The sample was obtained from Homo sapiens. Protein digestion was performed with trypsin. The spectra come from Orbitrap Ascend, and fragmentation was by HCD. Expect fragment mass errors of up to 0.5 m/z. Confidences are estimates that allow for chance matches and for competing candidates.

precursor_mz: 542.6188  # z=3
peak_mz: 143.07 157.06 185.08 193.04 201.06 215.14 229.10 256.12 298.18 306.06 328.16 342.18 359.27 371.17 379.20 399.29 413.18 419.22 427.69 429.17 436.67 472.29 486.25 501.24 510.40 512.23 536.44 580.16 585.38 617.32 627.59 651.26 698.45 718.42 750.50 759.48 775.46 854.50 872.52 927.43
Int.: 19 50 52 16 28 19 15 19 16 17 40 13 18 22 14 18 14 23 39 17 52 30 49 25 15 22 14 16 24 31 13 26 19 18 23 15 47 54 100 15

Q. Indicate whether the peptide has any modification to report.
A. Yes, the peptide has a heavy SILAC label on R15.

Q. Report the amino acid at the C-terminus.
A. Arginine [R].

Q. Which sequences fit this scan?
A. AILVDLEPGTMDSVR(+10)
Match confidence: 99%

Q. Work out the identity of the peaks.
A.
371.17  y3
486.25  y4
617.32  y5
718.42  y6
775.46  y7
872.52  y8
436.67  y8(2+)
501.24  y9(2+)
298.18  b3
512.23  b5
157.06  a2
185.08  y1 or b2
379.20  b4-H2O or y7-H2O(2+)

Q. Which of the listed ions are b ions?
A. b3 and b5.